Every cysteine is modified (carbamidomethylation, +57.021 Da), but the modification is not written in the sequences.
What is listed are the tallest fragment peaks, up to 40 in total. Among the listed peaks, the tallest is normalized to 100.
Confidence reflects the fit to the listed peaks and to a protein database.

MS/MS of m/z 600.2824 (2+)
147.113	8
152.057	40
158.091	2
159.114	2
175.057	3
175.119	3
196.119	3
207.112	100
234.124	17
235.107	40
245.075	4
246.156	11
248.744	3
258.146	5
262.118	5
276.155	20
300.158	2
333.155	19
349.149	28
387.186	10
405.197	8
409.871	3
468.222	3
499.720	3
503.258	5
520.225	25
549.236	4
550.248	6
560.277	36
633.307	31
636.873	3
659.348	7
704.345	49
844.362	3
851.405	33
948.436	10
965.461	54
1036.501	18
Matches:
1) YANFAIDEEK	0.99
Mods: none | Elemental formula: C54H78N12O19 | Cleavages seen: 9 of 9 | From protein: Chromodomain-helicase-DNA-binding protein 1 (chd-1, O17909) | Organism: Caenorhabditis elegans | Neutral mass: 1198.550 Da | Stretches of unproven order: none
Interpreted peaks:
147.113	8 y1
152.057	40 ?
158.091	2 ?
159.114	2 ?
175.057	3 ?
175.119	3 ?
196.119	3 ?
207.112	100 a2
234.124	17 internal NF-CO
235.107	40 b2
245.075	4 internal DE
246.156	11 ?
248.744	3 ?
258.146	5 y2-H2O
262.118	5 internal NF
276.155	20 y2
300.158	2 internal AID
333.155	19 internal ANF
349.149	28 b3
387.186	10 y3-H2O
405.197	8 y3
409.871	3 ?
468.222	3 ?
499.720	3 ?
503.258	5 ?
520.225	25 y4
549.236	4 ?
550.248	6 ?
560.277	36 ?
633.307	31 y5
636.873	3 ?
659.348	7 ?
704.345	49 y6
844.362	3 ?
851.405	33 y7
948.436	10 y8-NH3
965.461	54 y8
1036.501	18 y9

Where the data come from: The sample comes from Caenorhabditis elegans. Conditions of this sample: material: whole worm lysate, RNA bait pulldown; time: gravid adult; medium: NGM plates with E. coli HB101. Peptides were produced with trypsin as the protease. MS used: Q Exactive. Fragment peaks have been charge-reduced to 1+ wherever their charge could be determined.